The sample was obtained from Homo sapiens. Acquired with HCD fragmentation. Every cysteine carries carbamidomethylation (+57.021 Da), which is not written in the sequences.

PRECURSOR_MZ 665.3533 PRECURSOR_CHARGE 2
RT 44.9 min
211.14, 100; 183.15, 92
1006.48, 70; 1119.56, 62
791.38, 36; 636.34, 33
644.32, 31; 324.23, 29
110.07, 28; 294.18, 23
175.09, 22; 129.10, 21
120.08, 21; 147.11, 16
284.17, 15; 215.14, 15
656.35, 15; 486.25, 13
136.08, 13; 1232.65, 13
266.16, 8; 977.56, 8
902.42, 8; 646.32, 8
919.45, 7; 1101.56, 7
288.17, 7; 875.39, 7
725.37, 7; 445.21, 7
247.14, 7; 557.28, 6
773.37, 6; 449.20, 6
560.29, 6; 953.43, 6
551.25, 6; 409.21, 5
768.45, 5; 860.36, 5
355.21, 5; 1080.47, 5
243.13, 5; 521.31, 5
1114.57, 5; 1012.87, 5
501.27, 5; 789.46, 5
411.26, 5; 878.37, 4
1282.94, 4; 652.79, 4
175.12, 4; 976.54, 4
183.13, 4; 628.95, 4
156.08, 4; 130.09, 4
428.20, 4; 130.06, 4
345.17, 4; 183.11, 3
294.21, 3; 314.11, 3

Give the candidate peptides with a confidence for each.
PLLSQFSAMAHK (confidence 0.99)

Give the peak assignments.
b2	211.14
a2	183.15
y9	1006.48
y10	1119.56
y7	791.38
y6	644.32
b3	324.23
imm. H	110.07
y1-H2O	129.10
imm. F	120.08
y1	147.11
y2	284.17
p-H2O^2	656.35
y4	486.25
y11	1232.65
y2-H2O	266.16
y8-NH3	902.42
y8	919.45
y10-H2O	1101.56
y5	557.28
y7-H2O	773.37
y10^2	560.29
y3	355.21
b5-H2O	521.31
b4	411.26
y1-NH3	130.09

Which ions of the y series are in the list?
y1, y2, y3, y4, y5, y6, y7, y8, y9, y10 and y11.

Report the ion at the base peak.
m/z 211.14 represents b2, namely the first 2 residues (PL), charge 1+.

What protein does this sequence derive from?
Gem-associated protein 4 (GEMIN4, P57678), residues 177 to 188.

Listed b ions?
b2, b3 and b4.